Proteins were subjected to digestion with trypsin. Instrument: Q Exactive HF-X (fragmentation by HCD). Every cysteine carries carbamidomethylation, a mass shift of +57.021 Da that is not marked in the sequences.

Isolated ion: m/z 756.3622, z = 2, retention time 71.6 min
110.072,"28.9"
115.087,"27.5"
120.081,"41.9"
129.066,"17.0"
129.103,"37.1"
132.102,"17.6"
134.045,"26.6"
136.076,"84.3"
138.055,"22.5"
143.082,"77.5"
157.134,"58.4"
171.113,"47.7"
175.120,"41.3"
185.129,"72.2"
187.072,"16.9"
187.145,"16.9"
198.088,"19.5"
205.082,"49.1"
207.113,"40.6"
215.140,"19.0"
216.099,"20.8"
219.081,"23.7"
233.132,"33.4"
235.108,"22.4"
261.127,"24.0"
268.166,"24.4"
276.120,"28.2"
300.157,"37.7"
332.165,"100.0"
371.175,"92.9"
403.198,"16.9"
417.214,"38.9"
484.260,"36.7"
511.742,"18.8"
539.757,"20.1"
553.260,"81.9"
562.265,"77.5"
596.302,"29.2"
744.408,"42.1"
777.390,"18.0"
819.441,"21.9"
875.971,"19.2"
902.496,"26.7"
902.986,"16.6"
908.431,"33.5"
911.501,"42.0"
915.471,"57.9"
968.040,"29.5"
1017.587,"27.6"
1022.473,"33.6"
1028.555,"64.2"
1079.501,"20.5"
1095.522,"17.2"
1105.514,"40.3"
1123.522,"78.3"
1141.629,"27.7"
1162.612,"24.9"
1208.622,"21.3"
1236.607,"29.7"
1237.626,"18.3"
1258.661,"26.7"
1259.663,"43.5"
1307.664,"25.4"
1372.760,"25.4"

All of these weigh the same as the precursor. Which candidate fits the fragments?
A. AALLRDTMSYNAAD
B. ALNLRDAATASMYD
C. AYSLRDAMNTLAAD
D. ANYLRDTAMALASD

AYSLRDAMNTLAAD, listed as C. For the b and y ions, the match counts are 6 for A, 2 for B, 11 for C and 1 for D.

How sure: 0.99
Assigned peaks:
  134.05 y1
  136.08 Imm-Y
  187.07 y2-18
  205.08 y2
  207.11 a2
  235.11 b2
  276.12 y3
  417.21 b4-18
  511.74 b9^2
  553.26 b10-18^2
  562.27 b10^2
  777.39 b7
  908.43 b8
  1022.47 b9
  1095.52 a10
  1105.51 b10-18
  1123.52 b10
  1236.61 b11